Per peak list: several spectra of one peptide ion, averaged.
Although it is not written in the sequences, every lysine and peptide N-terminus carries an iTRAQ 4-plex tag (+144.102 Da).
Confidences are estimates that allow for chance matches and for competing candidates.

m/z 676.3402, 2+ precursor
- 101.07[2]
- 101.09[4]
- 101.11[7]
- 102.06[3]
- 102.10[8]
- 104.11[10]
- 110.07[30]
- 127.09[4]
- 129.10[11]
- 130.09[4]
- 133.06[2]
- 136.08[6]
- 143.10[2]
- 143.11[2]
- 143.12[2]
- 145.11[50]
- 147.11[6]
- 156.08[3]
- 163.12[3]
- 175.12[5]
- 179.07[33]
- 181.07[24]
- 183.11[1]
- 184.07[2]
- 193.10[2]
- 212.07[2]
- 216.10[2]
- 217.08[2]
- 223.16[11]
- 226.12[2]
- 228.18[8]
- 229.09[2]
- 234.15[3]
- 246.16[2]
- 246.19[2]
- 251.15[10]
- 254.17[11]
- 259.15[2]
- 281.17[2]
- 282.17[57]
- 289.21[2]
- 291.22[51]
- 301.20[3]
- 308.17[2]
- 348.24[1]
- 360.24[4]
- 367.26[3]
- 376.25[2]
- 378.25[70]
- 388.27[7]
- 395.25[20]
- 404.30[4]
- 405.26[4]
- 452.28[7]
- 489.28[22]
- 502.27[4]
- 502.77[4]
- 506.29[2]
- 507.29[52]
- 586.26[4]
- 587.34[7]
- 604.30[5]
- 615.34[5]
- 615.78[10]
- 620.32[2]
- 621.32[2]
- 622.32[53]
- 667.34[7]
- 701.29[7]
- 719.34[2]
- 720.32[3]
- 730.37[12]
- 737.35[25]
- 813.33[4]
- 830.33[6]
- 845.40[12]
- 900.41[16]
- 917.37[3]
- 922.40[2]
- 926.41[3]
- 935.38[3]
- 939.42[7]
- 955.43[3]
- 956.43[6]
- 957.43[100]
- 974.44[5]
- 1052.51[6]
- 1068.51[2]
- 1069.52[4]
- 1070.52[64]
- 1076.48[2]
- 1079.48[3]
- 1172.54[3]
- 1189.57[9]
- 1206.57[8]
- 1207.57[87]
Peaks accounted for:
291.22 y1+
378.25 y2+
507.29 y3+
622.32 y4+
737.35 y5+
900.41 y6+
957.43 y7+
1070.52 y8+
282.17 b1+
395.25 b2+
452.28 b3+
615.34 b4+
308.17 b4++
730.37 b5+
845.40 b6+
974.44 b7+
360.24 y2-H2O+
489.28 y3-H2O+
719.34 y5-H2O+
720.32 y5-NH3+
939.42 y7-H2O+
1052.51 y8-H2O+
956.43 b7-H2O+
254.17 a1+
367.26 a2+
587.34 a4+
667.34 p-H2O++
217.08 internal ES
102.06 Imm-E
110.07 Imm-H
136.08 Imm-Y
145.11 whole tag
Peptide call: HIGYDDESK, firm
Theoretical neutral mass: 1350.6659 Da | Explained intensity: 65% | Stretches of unproven order: none

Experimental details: This one is from Plasmodium falciparum. Dissociation method: HCD.